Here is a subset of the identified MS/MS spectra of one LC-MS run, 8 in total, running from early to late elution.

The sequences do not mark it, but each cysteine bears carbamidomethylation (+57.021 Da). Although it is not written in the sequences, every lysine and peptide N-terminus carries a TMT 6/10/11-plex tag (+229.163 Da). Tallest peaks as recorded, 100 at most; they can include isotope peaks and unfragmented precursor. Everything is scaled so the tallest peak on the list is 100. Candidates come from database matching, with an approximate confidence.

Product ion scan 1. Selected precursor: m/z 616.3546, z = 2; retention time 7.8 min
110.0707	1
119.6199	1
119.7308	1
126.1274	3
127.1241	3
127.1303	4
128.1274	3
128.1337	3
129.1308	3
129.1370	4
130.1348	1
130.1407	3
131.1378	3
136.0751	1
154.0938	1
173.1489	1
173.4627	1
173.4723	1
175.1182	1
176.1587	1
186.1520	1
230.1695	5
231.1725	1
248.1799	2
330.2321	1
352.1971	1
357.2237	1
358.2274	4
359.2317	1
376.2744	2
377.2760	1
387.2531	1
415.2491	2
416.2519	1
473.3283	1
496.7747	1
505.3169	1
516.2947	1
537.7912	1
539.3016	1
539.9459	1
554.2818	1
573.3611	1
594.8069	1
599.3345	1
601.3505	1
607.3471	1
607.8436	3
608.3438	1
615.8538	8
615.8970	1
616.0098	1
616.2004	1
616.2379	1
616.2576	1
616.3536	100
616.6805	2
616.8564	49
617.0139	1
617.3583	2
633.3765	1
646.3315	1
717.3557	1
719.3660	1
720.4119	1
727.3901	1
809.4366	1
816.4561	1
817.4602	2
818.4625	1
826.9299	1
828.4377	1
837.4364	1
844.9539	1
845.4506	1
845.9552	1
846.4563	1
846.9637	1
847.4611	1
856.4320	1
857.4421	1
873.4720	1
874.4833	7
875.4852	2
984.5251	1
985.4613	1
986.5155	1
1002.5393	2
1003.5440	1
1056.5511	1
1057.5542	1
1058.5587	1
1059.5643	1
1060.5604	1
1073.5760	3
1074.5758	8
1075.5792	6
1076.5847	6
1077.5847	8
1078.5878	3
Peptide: QGPSQEK [very high]
Mods: only the fixed ones; Cleavages seen: 6 of 6; Order not shown by the fragments: none
Explained peaks: 126.1274 (reporter); 127.1241 (reporter); 127.1303 (reporter); 128.1274 (reporter); 128.1337 (reporter); 129.1308 (reporter); 129.1370 (reporter); 130.1348 (reporter); 130.1407 (reporter); 131.1378 (reporter); 230.1695 (whole tag); 231.1725 (whole tag isotope); 330.2321 (a1); 352.1971 (y4-17(2+)); 358.2274 (b1); 359.2317 (b1 isotope); 376.2744 (y1); 377.2760 (y1 isotope); 387.2531 (a2); 415.2491 (b2); 416.2519 (b2 isotope); 505.3169 (y2); 599.3345 (b4); 607.3471 (prec-18(2+)); 607.8436 (prec-17(2+)); 608.3438 (prec-17(2+) isotope); 616.3536 (prec(2+)); 616.8564 (prec(2+) isotope); 617.3583 (prec(2+) 2nd isotope); 633.3765 (y3); 720.4119 (y4); 727.3901 (b5); 817.4602 (y5); 818.4625 (y5 isotope); 828.4377 (a6); 856.4320 (b6); 857.4421 (b6 isotope); 874.4833 (y6); 875.4852 (y6 isotope)

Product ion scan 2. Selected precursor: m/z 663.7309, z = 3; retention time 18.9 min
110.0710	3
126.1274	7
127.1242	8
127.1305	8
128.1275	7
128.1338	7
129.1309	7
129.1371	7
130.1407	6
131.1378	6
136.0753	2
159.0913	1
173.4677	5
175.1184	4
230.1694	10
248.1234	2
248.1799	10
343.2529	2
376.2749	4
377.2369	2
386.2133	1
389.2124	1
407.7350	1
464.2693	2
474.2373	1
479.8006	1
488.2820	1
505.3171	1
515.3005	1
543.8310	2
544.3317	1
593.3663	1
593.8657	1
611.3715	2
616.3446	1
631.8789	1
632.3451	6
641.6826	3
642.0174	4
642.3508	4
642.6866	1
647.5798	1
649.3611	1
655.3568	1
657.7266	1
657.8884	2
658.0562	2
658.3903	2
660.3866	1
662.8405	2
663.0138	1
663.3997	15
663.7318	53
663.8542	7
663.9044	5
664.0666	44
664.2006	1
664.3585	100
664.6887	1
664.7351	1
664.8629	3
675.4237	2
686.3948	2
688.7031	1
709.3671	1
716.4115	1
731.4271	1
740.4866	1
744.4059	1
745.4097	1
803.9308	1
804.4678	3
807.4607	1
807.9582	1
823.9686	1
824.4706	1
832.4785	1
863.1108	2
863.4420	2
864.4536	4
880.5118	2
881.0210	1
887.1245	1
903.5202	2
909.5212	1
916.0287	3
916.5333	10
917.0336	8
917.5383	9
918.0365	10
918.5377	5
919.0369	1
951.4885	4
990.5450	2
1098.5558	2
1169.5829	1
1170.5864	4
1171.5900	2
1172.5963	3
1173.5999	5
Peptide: LEKEQVEGLEK [very high]
Mods: only the fixed ones; Cleavages seen: 8 of 10; Order not shown by the fragments: E2-E4
Explained peaks: 126.1274 (reporter); 127.1242 (reporter); 127.1305 (reporter); 128.1275 (reporter); 128.1338 (reporter); 129.1309 (reporter); 129.1371 (reporter); 130.1407 (reporter); 131.1378 (reporter); 230.1694 (whole tag); 343.2529 (b1); 376.2749 (y1); 479.8006 (b4(2+)); 505.3171 (y2); 543.8310 (b5(2+)); 544.3317 (b5(2+) isotope); 593.3663 (b6(2+)); 593.8657 (b6(2+) isotope); 657.7266 (prec-18(3+)); 657.8884 (b7(2+)); 658.0562 (prec-17(3+)); 658.3903 (prec-17(3+) isotope); 663.7318 (prec(3+)); 664.0666 (prec(3+) isotope); 675.4237 (y4); 686.3948 (b8(2+)); 804.4678 (y5); 807.4607 (b10(2+)); 807.9582 (b10(2+) isotope); 823.9686 (y10(2+)); 824.4706 (y10(2+) isotope)
Further peaks fit a co-eluting peptide: FSPVATASYR [z=2] - 175.1184 (y1); 464.2693 (b2); 660.3866 (b4); 731.4271 (b5); 832.4785 (b6); 864.4536 (y8); 951.4885 (y9); 990.5450 (b8)

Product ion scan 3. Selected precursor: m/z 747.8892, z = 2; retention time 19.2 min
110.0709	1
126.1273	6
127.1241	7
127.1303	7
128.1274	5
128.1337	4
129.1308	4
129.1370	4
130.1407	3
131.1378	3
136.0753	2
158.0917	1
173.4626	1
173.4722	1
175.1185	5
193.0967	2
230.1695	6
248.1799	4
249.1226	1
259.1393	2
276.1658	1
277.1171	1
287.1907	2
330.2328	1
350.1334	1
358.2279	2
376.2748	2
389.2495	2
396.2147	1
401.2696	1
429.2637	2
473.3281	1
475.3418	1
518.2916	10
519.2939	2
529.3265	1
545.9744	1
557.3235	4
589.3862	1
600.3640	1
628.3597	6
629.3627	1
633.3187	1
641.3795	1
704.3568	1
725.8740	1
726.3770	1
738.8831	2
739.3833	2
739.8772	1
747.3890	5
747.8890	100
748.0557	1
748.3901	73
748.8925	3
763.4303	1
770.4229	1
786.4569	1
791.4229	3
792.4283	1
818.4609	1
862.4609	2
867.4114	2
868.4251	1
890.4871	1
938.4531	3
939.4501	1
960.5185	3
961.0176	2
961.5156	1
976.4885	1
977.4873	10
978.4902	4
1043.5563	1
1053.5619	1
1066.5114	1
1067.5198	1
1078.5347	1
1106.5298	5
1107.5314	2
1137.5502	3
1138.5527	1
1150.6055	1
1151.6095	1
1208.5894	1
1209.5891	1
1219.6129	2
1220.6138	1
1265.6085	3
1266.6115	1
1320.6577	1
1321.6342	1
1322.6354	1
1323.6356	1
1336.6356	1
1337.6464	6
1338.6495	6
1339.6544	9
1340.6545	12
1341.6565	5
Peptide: GAAQAYADELTR [very high]
Mods: only the fixed ones; Cleavages seen: 11 of 11; Order not shown by the fragments: none
Explained peaks: 126.1273 (reporter); 127.1241 (reporter); 127.1303 (reporter); 128.1274 (reporter); 128.1337 (reporter); 129.1308 (reporter); 129.1370 (reporter); 130.1407 (reporter); 131.1378 (reporter); 136.0753 (Y immonium); 158.0917 (y1-17); 175.1185 (y1); 230.1695 (whole tag); 259.1393 (y2-17); 276.1658 (y2); 287.1907 (b1); 330.2328 (a2); 350.1334 (YAD internal); 358.2279 (b2); 389.2495 (y3); 401.2696 (a3); 429.2637 (b3); 518.2916 (y4); 519.2939 (y4 isotope); 529.3265 (a4); 557.3235 (b4); 600.3640 (a5); 628.3597 (b5); 629.3627 (b5 isotope); 633.3187 (y5); 704.3568 (y6); 738.8831 (prec-18(2+)); 739.3833 (prec-18(2+) isotope); 747.8890 (prec(2+)); 748.3901 (prec(2+) isotope); 748.8925 (prec(2+) 2nd isotope); 763.4303 (a6); 791.4229 (b6); 792.4283 (b6 isotope); 862.4609 (b7); 867.4114 (y7); 938.4531 (y8); 939.4501 (y8 isotope); 977.4873 (b8); 978.4902 (b8 isotope); 1066.5114 (y9); 1067.5198 (y9 isotope); 1078.5347 (a9); 1106.5298 (b9); 1107.5314 (b9 isotope); 1137.5502 (y10); 1138.5527 (y10 isotope); 1208.5894 (y11); 1209.5891 (y11 isotope); 1219.6129 (b10); 1220.6138 (b10 isotope); 1320.6577 (b11)

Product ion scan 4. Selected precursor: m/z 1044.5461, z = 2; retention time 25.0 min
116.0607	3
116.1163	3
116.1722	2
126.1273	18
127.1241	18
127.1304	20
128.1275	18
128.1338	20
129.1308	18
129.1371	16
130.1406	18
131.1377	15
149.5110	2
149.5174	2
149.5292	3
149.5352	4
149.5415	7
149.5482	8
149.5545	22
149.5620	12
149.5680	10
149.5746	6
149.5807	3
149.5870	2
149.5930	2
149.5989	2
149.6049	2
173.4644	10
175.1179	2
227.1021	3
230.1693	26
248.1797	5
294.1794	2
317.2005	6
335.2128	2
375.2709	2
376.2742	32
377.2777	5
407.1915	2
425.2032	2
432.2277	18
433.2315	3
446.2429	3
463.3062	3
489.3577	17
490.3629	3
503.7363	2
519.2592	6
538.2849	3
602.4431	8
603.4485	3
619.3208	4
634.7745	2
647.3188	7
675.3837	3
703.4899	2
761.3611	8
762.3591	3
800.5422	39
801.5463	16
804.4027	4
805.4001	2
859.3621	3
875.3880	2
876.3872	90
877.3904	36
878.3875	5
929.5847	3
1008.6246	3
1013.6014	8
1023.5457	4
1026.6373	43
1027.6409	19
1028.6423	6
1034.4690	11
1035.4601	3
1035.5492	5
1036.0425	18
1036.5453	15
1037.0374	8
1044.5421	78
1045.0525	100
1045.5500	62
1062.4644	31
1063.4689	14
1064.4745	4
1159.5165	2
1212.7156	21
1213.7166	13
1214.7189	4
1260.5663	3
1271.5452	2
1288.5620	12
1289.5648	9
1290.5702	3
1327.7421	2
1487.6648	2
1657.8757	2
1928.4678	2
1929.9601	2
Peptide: SDSQNDWPEPTIIK [high]
Mods: only the fixed ones; Cleavages seen: 13 of 13; Order not shown by the fragments: none
Explained peaks: 126.1273 (reporter); 127.1241 (reporter); 127.1304 (reporter); 128.1275 (reporter); 128.1338 (reporter); 129.1308 (reporter); 129.1371 (reporter); 130.1406 (reporter); 131.1377 (reporter); 227.1021 (PE internal); 230.1693 (whole tag); 317.2005 (b1); 376.2742 (y1); 377.2777 (y1 isotope); 425.2032 (PEPT internal); 432.2277 (b2); 433.2315 (b2 isotope); 489.3577 (y2); 490.3629 (y2 isotope); 519.2592 (b3); 538.2849 (PEPTI internal); 602.4431 (y3); 603.4485 (y3 isotope); 619.3208 (a4); 647.3188 (b4); 703.4899 (y4); 761.3611 (b5); 762.3591 (b5 isotope); 800.5422 (y5); 801.5463 (y5 isotope); 859.3621 (b6-17); 876.3872 (b6); 877.3904 (b6 isotope); 878.3875 (b6 2nd isotope); 929.5847 (y6); 1008.6246 (y7-18); 1026.6373 (y7); 1027.6409 (y7 isotope); 1028.6423 (y7 2nd isotope); 1034.4690 (a7); 1035.5492 (prec-18(2+)); 1036.0425 (prec-17(2+)); 1036.5453 (prec-17(2+) isotope); 1062.4644 (b7); 1063.4689 (b7 isotope); 1064.4745 (b7 2nd isotope); 1159.5165 (b8); 1212.7156 (y8); 1213.7166 (y8 isotope); 1214.7189 (y8 2nd isotope); 1260.5663 (a9); 1271.5452 (b9-17); 1288.5620 (b9); 1289.5648 (b9 isotope); 1290.5702 (b9 2nd isotope); 1327.7421 (y9)

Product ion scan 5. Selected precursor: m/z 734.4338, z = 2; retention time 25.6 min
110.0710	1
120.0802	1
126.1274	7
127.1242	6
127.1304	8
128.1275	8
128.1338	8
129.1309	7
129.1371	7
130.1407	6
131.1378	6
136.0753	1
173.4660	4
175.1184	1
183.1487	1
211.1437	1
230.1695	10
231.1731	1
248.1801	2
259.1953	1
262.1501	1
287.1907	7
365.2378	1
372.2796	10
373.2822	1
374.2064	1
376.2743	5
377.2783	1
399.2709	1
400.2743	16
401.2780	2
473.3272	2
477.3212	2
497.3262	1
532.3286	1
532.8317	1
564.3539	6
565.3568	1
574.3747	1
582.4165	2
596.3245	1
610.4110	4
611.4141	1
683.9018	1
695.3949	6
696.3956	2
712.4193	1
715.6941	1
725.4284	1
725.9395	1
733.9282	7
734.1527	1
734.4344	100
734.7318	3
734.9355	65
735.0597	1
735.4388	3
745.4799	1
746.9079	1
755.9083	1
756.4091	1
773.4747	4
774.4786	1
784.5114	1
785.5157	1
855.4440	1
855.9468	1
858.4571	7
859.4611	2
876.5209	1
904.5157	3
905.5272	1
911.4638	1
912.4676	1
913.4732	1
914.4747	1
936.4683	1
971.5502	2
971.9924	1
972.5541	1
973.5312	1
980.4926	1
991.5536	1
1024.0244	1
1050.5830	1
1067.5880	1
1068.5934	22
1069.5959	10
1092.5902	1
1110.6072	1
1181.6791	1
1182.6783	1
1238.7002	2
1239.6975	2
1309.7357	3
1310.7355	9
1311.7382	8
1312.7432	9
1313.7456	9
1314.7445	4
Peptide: GLPLYMSTK [very high]
Mods: only the fixed ones; Cleavages seen: 8 of 8; Order not shown by the fragments: none
Explained peaks: 126.1274 (reporter); 127.1242 (reporter); 127.1304 (reporter); 128.1275 (reporter); 128.1338 (reporter); 129.1309 (reporter); 129.1371 (reporter); 130.1407 (reporter); 131.1378 (reporter); 136.0753 (Y immonium); 183.1487 (LP-28 internal); 211.1437 (LP internal); 230.1695 (whole tag); 231.1731 (whole tag isotope); 259.1953 (a1); 287.1907 (b1); 372.2796 (a2); 373.2822 (a2 isotope); 374.2064 (PLY internal); 376.2743 (y1); 377.2783 (y1 isotope); 400.2743 (b2); 401.2780 (b2 isotope); 477.3212 (y2); 497.3262 (b3); 564.3539 (y3); 565.3568 (y3 isotope); 582.4165 (a4); 610.4110 (b4); 611.4141 (b4 isotope); 695.3949 (y4); 696.3956 (y4 isotope); 725.4284 (prec-18(2+)); 734.4344 (prec(2+)); 734.9355 (prec(2+) isotope); 735.4388 (prec(2+) 2nd isotope); 745.4799 (a5); 773.4747 (b5); 774.4786 (b5 isotope); 858.4571 (y5); 859.4611 (y5 isotope); 876.5209 (a6); 904.5157 (b6); 905.5272 (b6 isotope); 971.5502 (y6); 972.5541 (y6 isotope); 973.5312 (b7-18); 991.5536 (b7); 1050.5830 (y7-18); 1068.5934 (y7); 1069.5959 (y7 isotope); 1092.5902 (b8); 1181.6791 (y8); 1182.6783 (y8 isotope)

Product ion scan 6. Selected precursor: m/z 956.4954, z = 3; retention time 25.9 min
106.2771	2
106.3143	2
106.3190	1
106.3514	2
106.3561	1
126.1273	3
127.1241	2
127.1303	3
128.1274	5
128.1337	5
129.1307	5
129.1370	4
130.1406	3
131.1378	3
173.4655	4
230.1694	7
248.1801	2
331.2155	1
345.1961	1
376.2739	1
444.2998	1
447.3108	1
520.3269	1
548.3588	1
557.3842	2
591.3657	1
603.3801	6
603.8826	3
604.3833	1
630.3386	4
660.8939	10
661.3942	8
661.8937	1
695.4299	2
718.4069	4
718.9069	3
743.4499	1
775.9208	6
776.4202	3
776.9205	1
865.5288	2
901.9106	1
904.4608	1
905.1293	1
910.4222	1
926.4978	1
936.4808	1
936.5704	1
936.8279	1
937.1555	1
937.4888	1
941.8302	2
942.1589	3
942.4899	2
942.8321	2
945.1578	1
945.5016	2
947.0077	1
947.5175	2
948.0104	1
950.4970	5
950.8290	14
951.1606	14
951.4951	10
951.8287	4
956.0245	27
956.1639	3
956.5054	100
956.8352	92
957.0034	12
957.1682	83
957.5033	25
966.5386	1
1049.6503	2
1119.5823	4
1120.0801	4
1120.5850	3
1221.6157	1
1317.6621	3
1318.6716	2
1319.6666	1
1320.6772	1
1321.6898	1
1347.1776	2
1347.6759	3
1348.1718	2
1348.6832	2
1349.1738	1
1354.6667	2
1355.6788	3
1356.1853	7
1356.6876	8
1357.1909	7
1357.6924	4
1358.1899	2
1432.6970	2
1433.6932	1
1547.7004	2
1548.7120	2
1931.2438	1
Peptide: REDCVLVTDDDDRIAGIFTAK [high]
Mods: only the fixed ones; Cleavages seen: 12 of 20; Order not shown by the fragments: R1-D3, C4-D9, G16-I17
Explained peaks: 126.1273 (reporter); 127.1241 (reporter); 127.1303 (reporter); 128.1274 (reporter); 128.1337 (reporter); 129.1307 (reporter); 129.1370 (reporter); 130.1406 (reporter); 131.1378 (reporter); 230.1694 (whole tag); 376.2739 (y1); 447.3108 (y2); 548.3588 (y3); 603.3801 (y9(2+)); 603.8826 (y9(2+) isotope); 604.3833 (y9(2+) 2nd isotope); 630.3386 (b3); 660.8939 (y10(2+)); 661.3942 (y10(2+) isotope); 661.8937 (y10(2+) 2nd isotope); 695.4299 (y4); 718.4069 (y11(2+)); 718.9069 (y11(2+) isotope); 775.9208 (y12(2+)); 776.4202 (y12(2+) isotope); 776.9205 (y12(2+) 2nd isotope); 865.5288 (y6); 936.5704 (y7); 950.4970 (prec-18(3+)); 950.8290 (prec-17(3+)); 951.1606 (prec-17(3+) isotope); 951.4951 (prec-17(3+) 2nd isotope); 951.8287 (prec-17(3+) 3rd isotope); 956.5054 (prec(3+)); 956.8352 (prec(3+) isotope); 957.1682 (prec(3+) 2nd isotope); 957.5033 (prec(3+) 3rd isotope); 1049.6503 (y8); 1119.5823 (y18(2+)); 1120.0801 (y18(2+) isotope); 1120.5850 (y18(2+) 2nd isotope); 1317.6621 (b9); 1318.6716 (b9 isotope); 1319.6666 (b9 2nd isotope); 1320.6772 (b9 3rd isotope); 1432.6970 (b10); 1433.6932 (b10 isotope); 1547.7004 (b11); 1548.7120 (b11 isotope)

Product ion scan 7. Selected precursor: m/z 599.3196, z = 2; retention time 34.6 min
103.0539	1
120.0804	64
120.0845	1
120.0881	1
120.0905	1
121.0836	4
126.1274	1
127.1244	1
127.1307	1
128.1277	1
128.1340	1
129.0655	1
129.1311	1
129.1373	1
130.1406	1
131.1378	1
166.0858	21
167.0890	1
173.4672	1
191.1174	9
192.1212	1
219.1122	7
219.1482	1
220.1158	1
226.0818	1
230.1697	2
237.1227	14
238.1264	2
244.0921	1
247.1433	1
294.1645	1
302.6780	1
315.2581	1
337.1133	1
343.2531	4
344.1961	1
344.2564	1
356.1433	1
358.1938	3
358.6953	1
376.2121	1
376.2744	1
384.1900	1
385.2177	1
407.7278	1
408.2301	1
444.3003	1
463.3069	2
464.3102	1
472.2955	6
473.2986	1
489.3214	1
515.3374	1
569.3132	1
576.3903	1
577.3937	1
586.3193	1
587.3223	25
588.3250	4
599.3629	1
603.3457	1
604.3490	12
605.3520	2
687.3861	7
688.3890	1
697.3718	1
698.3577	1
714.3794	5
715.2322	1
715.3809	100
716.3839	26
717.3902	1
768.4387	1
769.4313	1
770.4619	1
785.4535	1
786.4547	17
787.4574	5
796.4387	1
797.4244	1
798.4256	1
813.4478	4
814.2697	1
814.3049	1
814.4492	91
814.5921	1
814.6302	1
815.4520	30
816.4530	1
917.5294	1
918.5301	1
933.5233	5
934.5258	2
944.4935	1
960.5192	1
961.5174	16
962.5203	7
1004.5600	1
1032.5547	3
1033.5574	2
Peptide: LEDQVFAF [very high]
Mods: only the fixed ones; Cleavages seen: 7 of 7; Order not shown by the fragments: none
Explained peaks: 120.0804 (F immonium); 126.1274 (reporter); 127.1244 (reporter); 127.1307 (reporter); 128.1277 (reporter); 128.1340 (reporter); 129.1311 (reporter); 129.1373 (reporter); 130.1406 (reporter); 131.1378 (reporter); 166.0858 (y1); 167.0890 (y1 isotope); 219.1122 (y2-18); 219.1482 (VF-28 internal); 220.1158 (y2-18 isotope); 230.1697 (whole tag); 237.1227 (y2); 238.1264 (y2 isotope); 244.0921 (DQ internal); 247.1433 (VF internal); 315.2581 (a1); 343.2531 (b1); 344.2564 (b1 isotope); 384.1900 (y3); 444.3003 (a2); 472.2955 (b2); 473.2986 (b2 isotope); 569.3132 (b3-18); 587.3223 (b3); 588.3250 (b3 isotope); 687.3861 (a4); 688.3890 (a4 isotope); 697.3718 (b4-18); 698.3577 (b4-17); 715.3809 (b4); 716.3839 (b4 isotope); 717.3902 (b4 2nd isotope); 786.4547 (a5); 787.4574 (a5 isotope); 796.4387 (b5-18); 797.4244 (b5-17); 798.4256 (b5-17 isotope); 814.4492 (b5); 815.4520 (b5 isotope); 816.4530 (b5 2nd isotope); 933.5233 (a6); 934.5258 (a6 isotope); 944.4935 (b6-17); 961.5174 (b6); 962.5203 (b6 isotope); 1004.5600 (a7); 1032.5547 (b7); 1033.5574 (b7 isotope)

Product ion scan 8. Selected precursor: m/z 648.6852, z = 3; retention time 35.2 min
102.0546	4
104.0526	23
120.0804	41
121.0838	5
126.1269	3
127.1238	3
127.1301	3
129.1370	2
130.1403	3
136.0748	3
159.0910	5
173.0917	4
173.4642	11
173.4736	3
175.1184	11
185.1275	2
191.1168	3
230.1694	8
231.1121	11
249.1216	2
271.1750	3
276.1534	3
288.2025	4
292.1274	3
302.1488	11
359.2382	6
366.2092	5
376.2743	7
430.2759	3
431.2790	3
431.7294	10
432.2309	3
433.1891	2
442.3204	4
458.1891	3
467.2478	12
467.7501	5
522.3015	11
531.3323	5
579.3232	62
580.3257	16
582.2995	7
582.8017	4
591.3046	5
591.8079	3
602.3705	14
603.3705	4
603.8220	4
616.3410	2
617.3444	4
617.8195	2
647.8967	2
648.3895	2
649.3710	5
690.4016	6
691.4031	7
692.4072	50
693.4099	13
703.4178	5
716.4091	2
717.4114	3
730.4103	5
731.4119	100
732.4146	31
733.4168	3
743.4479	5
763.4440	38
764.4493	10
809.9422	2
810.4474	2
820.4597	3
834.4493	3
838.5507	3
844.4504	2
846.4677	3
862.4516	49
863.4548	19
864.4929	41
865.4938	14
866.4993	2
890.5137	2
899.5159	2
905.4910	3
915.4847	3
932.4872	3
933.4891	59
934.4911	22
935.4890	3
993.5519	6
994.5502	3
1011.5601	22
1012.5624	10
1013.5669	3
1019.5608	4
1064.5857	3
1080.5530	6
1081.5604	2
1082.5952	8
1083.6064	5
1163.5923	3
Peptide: LTSAEMAFTALGYAIR [very high]
Mods: only the fixed ones; Cleavages seen: 13 of 15; Order not shown by the fragments: L1-S3
Explained peaks: 102.0546 (E immonium); 104.0526 (M immonium); 120.0804 (F immonium); 121.0838 (F immonium isotope); 126.1269 (reporter); 127.1238 (reporter); 127.1301 (reporter); 129.1370 (reporter); 130.1403 (reporter); 136.0748 (Y immonium); 173.0917 (TA internal); 175.1184 (y1); 185.1275 (AL internal); 230.1694 (whole tag); 231.1121 (FT-18 internal); 249.1216 (FT internal); 271.1750 (y2-17); 288.2025 (y2); 292.1274 (GYA internal); 359.2382 (y3); 522.3015 (y4); 531.3323 (b3); 579.3232 (y5); 580.3257 (y5 isotope); 602.3705 (b4); 603.3705 (b4 isotope); 692.4072 (y6); 693.4099 (y6 isotope); 703.4178 (a5); 731.4119 (b5); 732.4146 (b5 isotope); 733.4168 (b5 2nd isotope); 763.4440 (y7); 764.4493 (y7 isotope); 862.4516 (b6); 863.4548 (b6 isotope); 864.4929 (y8); 865.4938 (y8 isotope); 866.4993 (y8 2nd isotope); 905.4910 (a7); 915.4847 (b7-18); 933.4891 (b7); 934.4911 (b7 isotope); 935.4890 (b7 2nd isotope); 993.5519 (y9-18); 994.5502 (y9-18 isotope); 1011.5601 (y9); 1012.5624 (y9 isotope); 1013.5669 (y9 2nd isotope); 1064.5857 (y10-18); 1080.5530 (b8); 1081.5604 (b8 isotope); 1082.5952 (y10); 1083.6064 (y10 isotope); 1163.5923 (b9-18)

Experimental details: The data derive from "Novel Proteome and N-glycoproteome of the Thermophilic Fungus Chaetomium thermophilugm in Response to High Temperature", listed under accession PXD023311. The sample analysed here came from Thermochaetoides thermophila. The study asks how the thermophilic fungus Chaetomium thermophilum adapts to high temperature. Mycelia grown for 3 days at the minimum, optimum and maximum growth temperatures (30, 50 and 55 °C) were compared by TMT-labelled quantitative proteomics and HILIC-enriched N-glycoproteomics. Conditions of this sample: strain: CGMCC 3.17990; material: mycelium; medium: CCM medium; time: 3 days growth; temperature: 30, 50 and 55 °C mixed in one TMT set; fraction: 11. The digest was prepared with trypsin. Tandem mass spectra were obtained on Q Exactive Plus by means of HCD fragmentation.